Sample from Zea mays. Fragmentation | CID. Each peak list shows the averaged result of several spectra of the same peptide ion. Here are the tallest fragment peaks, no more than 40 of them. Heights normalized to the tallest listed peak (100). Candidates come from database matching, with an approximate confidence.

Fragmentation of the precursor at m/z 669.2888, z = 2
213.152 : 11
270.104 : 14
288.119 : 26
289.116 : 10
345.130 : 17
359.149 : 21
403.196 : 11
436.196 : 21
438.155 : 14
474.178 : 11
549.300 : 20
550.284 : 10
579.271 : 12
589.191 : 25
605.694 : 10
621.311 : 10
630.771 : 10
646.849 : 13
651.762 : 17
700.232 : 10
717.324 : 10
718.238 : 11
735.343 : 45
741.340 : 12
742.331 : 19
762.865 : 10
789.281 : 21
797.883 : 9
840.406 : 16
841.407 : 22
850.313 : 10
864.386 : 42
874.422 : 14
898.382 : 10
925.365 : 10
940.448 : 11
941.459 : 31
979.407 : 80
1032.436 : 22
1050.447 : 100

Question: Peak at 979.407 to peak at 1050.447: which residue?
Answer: The gap amounts to 71.040; the matching residue is alanine (A) at residue mass 71.037.

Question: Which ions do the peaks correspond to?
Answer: 436.196 y4; 735.343 y7 +DAL; 864.386 y8 +E; 979.407 y9 +D; 1050.447 y10 +A; 288.119 b3 +(ac)-SSA; 359.149 b4 +A; 474.178 b5 +D; 718.238 b7 +ED; 789.281 b8 +A; 717.324 y7-H2O; 1032.436 y10-H2O; 270.104 b3-H2O; 700.232 b7-H2O

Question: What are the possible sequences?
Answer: (ac)-SSAADEDALSSDK
Confidence: very high, 99%

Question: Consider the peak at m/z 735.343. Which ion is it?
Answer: It is y7 at m/z 735.343: the last 7 residues (DALSSDK), charge 1+.